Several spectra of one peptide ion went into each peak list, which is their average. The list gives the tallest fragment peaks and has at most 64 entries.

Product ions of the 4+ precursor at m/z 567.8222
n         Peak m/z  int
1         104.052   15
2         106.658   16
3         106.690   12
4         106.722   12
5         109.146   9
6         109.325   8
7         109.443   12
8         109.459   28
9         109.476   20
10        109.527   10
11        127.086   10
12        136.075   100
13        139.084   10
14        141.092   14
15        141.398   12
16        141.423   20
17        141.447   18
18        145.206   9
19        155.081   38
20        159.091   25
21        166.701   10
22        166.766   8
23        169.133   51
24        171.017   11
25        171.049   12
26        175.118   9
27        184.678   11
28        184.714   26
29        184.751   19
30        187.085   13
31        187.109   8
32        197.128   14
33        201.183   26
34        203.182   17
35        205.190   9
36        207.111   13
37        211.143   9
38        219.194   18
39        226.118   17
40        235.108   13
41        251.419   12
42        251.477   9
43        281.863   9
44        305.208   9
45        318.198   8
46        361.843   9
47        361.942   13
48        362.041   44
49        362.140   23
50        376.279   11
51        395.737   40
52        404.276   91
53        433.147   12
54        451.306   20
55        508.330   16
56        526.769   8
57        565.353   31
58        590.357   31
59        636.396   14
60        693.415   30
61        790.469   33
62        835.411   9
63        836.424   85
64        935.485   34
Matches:
* (+304.21)-VWMDVYALPVPGAGGK(+304.21) - 0.99
Chemical formula: C92[13C]14H166N24[15N]2O26S | Explained intensity: 58% | From protein: 3-isopropylmalate dehydratase large subunit, chloroplastic (IIL1, Q94AR8) | Location: 411-426 | Organism: Arabidopsis thaliana | Stretches of unproven order: M3-D4, Y6-V10
Labelled peaks:
451.306	y1
508.330	y2
565.353	y3
636.396	y4
693.415	y5
790.469	y6
395.737	y6^2+
404.276	b1
590.357	b2
836.424	b4
935.485	b5
376.279	a1
127.086	internal PG-CO
155.081	internal PG
169.133	internal PV-CO
197.128	internal PV
207.111	internal YA-CO
211.143	internal LP
226.118	internal PGA
235.108	internal YA
433.147	internal WMD
104.052	imm M
136.075	imm Y
159.091	imm W
305.208	tag ion

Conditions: Species of origin: Arabidopsis thaliana. The spectra were recorded with HCD fragmentation.